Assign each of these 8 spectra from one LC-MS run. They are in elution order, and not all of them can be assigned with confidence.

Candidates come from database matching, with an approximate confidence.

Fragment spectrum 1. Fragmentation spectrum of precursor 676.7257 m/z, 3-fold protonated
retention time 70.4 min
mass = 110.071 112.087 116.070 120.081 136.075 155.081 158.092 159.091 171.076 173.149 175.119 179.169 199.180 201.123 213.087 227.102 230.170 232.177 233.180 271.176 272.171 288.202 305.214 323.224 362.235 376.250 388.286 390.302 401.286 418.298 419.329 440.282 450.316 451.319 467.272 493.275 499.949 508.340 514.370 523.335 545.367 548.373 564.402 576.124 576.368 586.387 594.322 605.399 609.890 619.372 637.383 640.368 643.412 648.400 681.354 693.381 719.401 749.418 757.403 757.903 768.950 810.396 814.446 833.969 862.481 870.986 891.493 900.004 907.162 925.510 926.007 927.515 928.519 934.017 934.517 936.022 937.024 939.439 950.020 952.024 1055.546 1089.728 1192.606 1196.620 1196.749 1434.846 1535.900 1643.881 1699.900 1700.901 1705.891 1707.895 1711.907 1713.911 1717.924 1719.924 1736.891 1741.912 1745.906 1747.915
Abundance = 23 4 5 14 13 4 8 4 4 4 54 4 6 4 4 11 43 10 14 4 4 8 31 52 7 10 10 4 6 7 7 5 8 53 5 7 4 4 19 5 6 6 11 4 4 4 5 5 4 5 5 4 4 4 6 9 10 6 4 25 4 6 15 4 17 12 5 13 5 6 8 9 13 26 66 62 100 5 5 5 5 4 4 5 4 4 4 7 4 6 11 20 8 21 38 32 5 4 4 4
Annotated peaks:
  112.087 imm R-NH3
  158.092 y1-NH3
  175.119 y1
  271.176 y2-NH3
  288.202 y2
  305.214 cleaved tag
  362.235 b1
  401.286 y3
  493.275 b2
  514.370 y4
  545.367 y6 2+
  594.322 b3
  609.890 y7 2+
  681.354 b4
  757.903 b8 2+
  810.396 b5
  814.446 b9 2+
  833.969 y11 2+
  870.986 b10 2+
  939.439 b6
  1089.728 y6
  1434.846 y9
  1535.900 y10
Peptide call: [+304.2071]-GMTSEEK[+304.2071]E[+14.0157]ILIR [80%]; alternatively [+304.2071]-GMTSEE[+14.0157]K[+304.2071]EILIR [10%]

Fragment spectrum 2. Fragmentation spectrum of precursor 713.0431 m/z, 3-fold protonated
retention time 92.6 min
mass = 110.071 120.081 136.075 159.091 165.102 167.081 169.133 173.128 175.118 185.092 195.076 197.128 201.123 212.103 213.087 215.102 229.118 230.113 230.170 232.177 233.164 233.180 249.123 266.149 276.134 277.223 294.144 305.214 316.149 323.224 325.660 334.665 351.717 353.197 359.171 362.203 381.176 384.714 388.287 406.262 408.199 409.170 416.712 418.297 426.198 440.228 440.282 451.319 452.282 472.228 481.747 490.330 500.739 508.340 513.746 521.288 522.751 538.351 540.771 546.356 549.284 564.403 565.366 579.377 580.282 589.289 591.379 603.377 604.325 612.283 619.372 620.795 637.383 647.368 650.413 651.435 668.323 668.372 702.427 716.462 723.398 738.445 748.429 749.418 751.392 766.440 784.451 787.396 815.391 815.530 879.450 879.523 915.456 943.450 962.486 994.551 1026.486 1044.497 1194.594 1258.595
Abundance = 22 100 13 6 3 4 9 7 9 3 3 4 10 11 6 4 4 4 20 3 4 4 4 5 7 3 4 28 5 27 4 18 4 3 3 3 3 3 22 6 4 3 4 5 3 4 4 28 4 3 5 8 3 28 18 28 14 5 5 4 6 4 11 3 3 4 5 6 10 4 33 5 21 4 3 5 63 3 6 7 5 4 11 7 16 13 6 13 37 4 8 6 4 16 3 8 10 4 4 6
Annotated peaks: none made
Peptide call: no reliable match

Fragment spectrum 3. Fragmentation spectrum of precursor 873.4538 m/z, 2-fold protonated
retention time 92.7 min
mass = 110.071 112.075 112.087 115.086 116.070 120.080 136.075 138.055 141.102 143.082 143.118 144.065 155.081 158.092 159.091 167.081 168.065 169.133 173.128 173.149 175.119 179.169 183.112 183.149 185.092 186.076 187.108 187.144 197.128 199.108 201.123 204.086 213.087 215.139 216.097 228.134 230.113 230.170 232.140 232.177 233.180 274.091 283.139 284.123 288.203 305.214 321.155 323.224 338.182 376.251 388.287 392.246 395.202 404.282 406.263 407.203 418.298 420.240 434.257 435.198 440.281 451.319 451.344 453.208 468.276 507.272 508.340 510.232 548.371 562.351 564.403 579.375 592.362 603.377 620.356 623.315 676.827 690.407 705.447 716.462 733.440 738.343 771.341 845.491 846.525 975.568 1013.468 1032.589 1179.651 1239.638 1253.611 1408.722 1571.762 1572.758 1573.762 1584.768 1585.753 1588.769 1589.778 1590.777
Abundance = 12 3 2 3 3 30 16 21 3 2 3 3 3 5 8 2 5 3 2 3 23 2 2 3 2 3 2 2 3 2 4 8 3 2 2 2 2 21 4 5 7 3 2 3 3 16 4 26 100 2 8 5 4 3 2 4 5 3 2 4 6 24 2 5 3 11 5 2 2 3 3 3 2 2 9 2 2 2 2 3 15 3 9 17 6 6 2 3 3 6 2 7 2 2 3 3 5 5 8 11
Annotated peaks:
  112.087 imm R-NH3
  120.080 imm F
  136.075 imm Y
  158.092 y1-NH3
  175.119 y1
  305.214 cleaved tag
  321.155 y2-NH3
  338.182 y2
  392.246 b1
  435.198 y3-H2O
  453.208 y3
  507.272 b2
  592.362 a3
  620.356 b3
  705.447 a4
  733.440 b4
  771.341 y6
  846.525 b5
  975.568 b6
  1013.468 y8
  1032.589 b7
  1179.651 b8
  1239.638 y10
  1408.722 b10
Peptide call: [+304.2071]-SDLLLEGFNN[+0.9840]YR [99%]
Mods: a TMTpro tag on the N-terminus and deamidation on N10
Calculated mass: 1744.8957 Da
Cleavages seen: 11 of 11

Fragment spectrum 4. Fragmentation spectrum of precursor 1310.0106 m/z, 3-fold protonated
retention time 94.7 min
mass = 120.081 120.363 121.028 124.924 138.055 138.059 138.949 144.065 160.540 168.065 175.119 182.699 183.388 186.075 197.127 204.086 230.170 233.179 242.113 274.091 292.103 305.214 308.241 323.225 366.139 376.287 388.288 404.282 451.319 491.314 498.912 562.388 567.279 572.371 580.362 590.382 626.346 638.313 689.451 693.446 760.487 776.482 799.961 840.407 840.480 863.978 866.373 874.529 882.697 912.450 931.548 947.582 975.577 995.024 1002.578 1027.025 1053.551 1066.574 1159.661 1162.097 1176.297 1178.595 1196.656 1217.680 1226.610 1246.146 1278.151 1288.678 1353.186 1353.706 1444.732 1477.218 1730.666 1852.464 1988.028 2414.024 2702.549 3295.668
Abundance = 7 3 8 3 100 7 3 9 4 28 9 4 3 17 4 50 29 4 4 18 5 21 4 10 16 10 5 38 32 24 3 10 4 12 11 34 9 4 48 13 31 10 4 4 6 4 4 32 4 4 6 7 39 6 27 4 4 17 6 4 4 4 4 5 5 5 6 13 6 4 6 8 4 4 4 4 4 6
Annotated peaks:
  120.081 imm F
  175.119 y1
  242.113 internal PSG
  305.214 cleaved tag
  376.287 a1
  404.282 b1
  491.314 b2
  562.388 a3
  567.279 internal PSGPVE
  572.371 b3-H2O
  590.382 b3
  689.451 b4
  760.487 b5
  874.529 b6
  947.582 a7
  975.577 b7
  1159.661 b9
Peptide call: [+304.2071]-VSVVANTPSGPVEAFDFDEYQPEM[+15.9949]LEK[+304.2071]FR via the M+2 peak [60%]; alternatively [+304.2071]-VSVVANTPSGPVEAFDFDEYQP[+15.9949]EMLEK[+304.2071]FR via the M+2 peak [15%]; alternatively [+304.2071]-VSVVANTPSGP[+15.9949]VEAFDFDEYQPEMLEK[+304.2071]FR via the M+2 peak [10%]

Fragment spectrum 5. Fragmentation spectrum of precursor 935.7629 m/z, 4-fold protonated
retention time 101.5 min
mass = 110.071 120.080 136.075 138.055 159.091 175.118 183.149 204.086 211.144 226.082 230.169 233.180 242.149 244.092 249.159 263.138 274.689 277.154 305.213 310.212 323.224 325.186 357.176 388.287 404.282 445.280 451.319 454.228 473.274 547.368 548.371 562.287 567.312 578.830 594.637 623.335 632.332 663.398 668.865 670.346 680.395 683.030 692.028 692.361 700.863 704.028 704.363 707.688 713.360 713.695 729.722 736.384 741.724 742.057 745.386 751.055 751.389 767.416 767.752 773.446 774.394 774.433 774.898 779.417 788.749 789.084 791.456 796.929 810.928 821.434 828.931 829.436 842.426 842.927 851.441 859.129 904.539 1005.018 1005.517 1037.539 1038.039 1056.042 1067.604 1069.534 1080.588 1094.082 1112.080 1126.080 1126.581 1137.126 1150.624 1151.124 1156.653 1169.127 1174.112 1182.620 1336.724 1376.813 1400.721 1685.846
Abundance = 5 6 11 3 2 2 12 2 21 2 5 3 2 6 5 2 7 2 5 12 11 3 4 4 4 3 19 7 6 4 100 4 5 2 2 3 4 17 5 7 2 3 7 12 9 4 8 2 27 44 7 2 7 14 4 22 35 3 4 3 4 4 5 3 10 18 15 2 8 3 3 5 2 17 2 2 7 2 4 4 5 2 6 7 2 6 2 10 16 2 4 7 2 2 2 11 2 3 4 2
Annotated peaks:
  110.071 imm H
  120.080 imm F
  136.075 imm Y
  274.689 y2 2+
  305.213 cleaved tag
  310.212 internal PLV
  325.186 internal PLN
  357.176 internal LNE
  451.319 y1
  454.228 internal PLNE
  473.274 internal PLVY
  548.371 y2
  567.312 internal PLNEL
  663.398 y3
  680.395 y9-NH3 2+
  773.446 y4-H2O
  774.433 y4-NH3
  791.456 y4
  904.539 y5
  1067.604 y6
  1376.813 y9
Peptide call: [+304.2071]-FRVVSM[+15.9949]DENFHPLNELIPLVYIQDPK[+304.2071] via the M+2 peak [75%]; alternatively [+304.2071]-FRVVSMDENFHP[+15.9949]LNELIPLVYIQDPK[+304.2071] via the M+2 peak [10%]; alternatively something else [15%]

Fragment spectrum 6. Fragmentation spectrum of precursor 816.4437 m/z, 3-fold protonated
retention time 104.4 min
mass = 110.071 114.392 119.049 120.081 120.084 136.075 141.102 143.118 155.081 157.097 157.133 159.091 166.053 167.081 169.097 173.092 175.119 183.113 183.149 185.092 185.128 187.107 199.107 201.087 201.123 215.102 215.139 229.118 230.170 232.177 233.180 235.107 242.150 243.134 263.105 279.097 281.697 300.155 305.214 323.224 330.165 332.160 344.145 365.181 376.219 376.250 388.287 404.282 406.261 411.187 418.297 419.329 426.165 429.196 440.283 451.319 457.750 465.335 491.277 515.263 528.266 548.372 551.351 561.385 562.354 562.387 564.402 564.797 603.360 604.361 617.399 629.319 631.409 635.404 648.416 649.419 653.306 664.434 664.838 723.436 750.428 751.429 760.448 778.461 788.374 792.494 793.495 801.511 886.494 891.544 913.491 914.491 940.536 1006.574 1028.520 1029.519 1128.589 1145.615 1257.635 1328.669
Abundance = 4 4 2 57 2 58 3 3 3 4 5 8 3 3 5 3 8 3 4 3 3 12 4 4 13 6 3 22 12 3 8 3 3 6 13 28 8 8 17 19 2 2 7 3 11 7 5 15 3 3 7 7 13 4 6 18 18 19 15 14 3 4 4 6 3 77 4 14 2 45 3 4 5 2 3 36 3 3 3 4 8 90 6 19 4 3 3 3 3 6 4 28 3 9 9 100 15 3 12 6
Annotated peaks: none made
Peptide call: no reliable match

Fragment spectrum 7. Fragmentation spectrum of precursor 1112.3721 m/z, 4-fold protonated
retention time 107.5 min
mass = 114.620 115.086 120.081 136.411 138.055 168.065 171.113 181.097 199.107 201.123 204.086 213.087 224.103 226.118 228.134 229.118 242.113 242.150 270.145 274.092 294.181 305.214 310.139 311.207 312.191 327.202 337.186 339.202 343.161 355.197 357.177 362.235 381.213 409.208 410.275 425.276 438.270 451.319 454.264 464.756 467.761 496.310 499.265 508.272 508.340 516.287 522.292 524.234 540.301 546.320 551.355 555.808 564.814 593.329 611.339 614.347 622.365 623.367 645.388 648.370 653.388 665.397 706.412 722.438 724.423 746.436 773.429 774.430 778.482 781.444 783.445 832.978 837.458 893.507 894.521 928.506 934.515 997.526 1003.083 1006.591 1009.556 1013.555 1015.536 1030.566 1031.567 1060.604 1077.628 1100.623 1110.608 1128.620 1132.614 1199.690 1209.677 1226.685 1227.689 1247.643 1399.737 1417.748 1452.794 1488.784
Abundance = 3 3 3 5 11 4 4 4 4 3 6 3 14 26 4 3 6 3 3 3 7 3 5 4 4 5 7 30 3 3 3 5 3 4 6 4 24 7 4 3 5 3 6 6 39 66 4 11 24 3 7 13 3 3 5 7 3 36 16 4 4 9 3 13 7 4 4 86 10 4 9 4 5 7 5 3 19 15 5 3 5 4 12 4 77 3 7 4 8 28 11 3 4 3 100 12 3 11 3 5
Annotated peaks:
  171.113 internal GL
  181.097 internal PT-H2O
  199.107 internal PT
  201.123 internal SI
  213.087 internal PD
  224.103 internal PGS-H2O
  226.118 internal PQ
  228.134 internal LN
  229.118 internal VE
  242.113 internal PGS
  242.150 internal QI
  270.145 internal APT
  294.181 internal PTI-H2O
  305.214 cleaved tag
  310.139 internal PPD
  312.191 internal PTI
  327.202 internal VLN
  339.202 internal PQI
  343.161 internal NID
  355.197 internal PGSI
  357.177 internal DIAG
  362.235 b1
  409.208 internal PPDV
  425.276 internal PTIL
  438.270 internal IVPQ
  451.319 y1
  454.264 internal PGSIV
  467.761 y6 2+
  508.340 y2
  516.287 y7 2+
  524.234 internal PPDVD
  540.301 internal PTILD
  546.320 b3
  551.355 internal PQIVL
  623.367 y3
  645.388 b4
  653.388 internal PTILDI
  665.397 internal PQIVLN
  722.438 y4
  746.436 a5
  774.430 b5
  837.458 y5
  928.506 b7
  934.515 y6
  997.526 b8-H2O
  1013.555 y7-H2O
  1015.536 b8
  1031.567 y7
  1100.623 a9
  1110.608 b9-H2O
  1128.620 b9
  1132.614 y8
  1199.690 a10
  1209.677 b10-H2O
  1227.689 b10
  1247.643 y9
  1399.737 y11-H2O
  1417.748 y11
  1452.794 b12
  1488.784 y12
Peptide call: [+304.2071]-GPSVEPGSIVPQIVLNIDLAPTILDIAGLDTPPDVDGK[+304.2071] via the M+2 peak [99%]
Mods: a TMTpro tag on the N-terminus and a TMTpro tag on K38
Calculated mass: 4443.4649 Da
Cleavages seen: 20 of 37

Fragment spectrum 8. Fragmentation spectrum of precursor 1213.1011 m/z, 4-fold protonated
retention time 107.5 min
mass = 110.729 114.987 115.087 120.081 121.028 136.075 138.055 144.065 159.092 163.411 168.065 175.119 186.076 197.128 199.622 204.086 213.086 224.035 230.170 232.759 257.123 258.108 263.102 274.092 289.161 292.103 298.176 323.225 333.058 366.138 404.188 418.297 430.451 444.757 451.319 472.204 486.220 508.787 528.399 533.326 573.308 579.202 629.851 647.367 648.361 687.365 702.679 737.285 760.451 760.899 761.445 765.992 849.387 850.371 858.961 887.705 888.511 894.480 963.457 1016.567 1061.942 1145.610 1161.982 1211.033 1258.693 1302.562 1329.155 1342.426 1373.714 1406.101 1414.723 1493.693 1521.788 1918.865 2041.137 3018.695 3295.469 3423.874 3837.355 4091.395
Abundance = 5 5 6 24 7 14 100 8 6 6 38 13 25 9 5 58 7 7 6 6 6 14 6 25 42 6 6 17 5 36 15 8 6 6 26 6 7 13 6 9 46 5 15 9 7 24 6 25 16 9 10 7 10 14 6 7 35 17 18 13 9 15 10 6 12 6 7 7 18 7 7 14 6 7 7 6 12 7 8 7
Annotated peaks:
  120.081 imm F
  136.075 imm Y
  175.119 y1
  289.161 y2
  404.188 y3
  418.297 b1
  486.220 internal QEID
  533.326 b2
  647.367 b3
  737.285 y6
  760.451 b4
  850.371 y7
  888.511 b5
  963.457 y8
  1016.567 b6
  1145.610 b7
  1258.693 b8
  1373.714 b9
  1493.693 y13
Peptide call: [+304.2071]-LDNLQQEIDFLTALYQAELSQM[+15.9949]QTQISETNVILSMDN[+0.9840]NR via the M+1 peak [90%]
Mods: a TMTpro tag on the N-terminus, oxidation on M22 and deamidation on N37
Calculated mass: 4847.3806 Da
Cleavages seen: 16 of 38

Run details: Biological source: Homo sapiens. Proteolysis was carried out with trypsin. Precursors were fragmented using HCD; instrument: Orbitrap Exploris 480.